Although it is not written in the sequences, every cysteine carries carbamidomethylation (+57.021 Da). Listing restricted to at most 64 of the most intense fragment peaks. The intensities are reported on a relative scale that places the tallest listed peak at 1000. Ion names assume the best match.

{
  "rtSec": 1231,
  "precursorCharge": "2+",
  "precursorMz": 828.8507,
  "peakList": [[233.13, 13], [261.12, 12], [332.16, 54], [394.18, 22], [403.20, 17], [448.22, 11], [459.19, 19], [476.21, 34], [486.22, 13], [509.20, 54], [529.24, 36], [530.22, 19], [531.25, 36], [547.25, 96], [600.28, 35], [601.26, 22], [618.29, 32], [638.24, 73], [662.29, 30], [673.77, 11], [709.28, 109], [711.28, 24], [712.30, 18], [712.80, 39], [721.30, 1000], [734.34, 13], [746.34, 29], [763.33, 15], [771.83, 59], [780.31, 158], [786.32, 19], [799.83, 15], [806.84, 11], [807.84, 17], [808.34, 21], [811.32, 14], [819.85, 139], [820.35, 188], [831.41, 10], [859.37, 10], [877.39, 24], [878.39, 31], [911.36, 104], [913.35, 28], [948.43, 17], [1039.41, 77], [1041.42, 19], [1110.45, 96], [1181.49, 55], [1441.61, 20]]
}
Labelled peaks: y3 (394.18); y4 (509.20); y5 (638.24); y6 (709.28); y7 (780.31); y8 (911.36); y9 (1039.41); y10 (1110.45); y11 (1181.49); y13 (1441.61); y13²⁺ (721.30); y14²⁺ (771.83); b4 (476.21); b5 (547.25); b6 (618.29); b7 (746.34); b8 (877.39); b9 (948.43); y13-H2O²⁺ (712.30); y13-NH3²⁺ (712.80); b4-NH3 (459.19); b5-H2O (529.24); b5-NH3 (530.22); b6-H2O (600.28); b6-NH3 (601.26); b8-H2O (859.37); a4 (448.22); prec-H2O²⁺ (819.85); prec-NH3²⁺ (820.35); internal PY-CO (233.13); internal PY (261.12); internal PYA (332.16); internal PYAA (403.20); internal PYAAQ (531.25); internal PYAAQM (662.29)
Proposed sequence: NTPYAAQMAAEDCSK [99%]
Calculated mass: 1655.6920 Da
Intensity explained: 91%
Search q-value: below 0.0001
Neutral mass: 1655.687 Da

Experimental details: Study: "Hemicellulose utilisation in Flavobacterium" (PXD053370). Sampled organism(s): Flavobacterium sp. F52. The sample: material: whole cells; medium: minimal A medium with glucose. The proteins underwent trypsin digestion. Run on Orbitrap Fusion.